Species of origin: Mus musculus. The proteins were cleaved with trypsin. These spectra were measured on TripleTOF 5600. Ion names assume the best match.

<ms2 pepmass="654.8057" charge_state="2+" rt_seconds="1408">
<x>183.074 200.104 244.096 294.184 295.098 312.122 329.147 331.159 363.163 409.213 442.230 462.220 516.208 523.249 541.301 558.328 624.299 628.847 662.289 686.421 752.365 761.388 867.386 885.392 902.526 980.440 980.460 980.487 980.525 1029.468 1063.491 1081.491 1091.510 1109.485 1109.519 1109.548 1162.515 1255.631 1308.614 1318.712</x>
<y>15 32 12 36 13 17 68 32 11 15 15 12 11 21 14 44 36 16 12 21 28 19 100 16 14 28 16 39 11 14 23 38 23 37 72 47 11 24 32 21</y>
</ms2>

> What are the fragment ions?
- y7, 867.39
- y9, 1109.52
- b3, 329.15
- y5, 624.30
- y2, 294.18
- parent, 1308.61
- b2, 200.10
- y6, 752.37
- y9-H2O, 1091.51
- y4, 523.25
- b3-NH3, 312.12
- y8, 980.46
- b4, 442.23
- b2-NH3, 183.07
- y3, 409.21
- int. DQ, 244.10
- b10, 1162.52

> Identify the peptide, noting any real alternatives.
1. AQEIDQTNDFK | 99%

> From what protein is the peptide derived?
Isovaleryl-CoA dehydrogenase, mitochondrial (Ivd, Q9JHI5), residues 66 to 76.

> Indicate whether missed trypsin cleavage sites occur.
It has none.

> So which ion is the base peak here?
The identity of the m/z 867.386 peak is y7: the last 7 residues (DQTNDFK), charge 1+.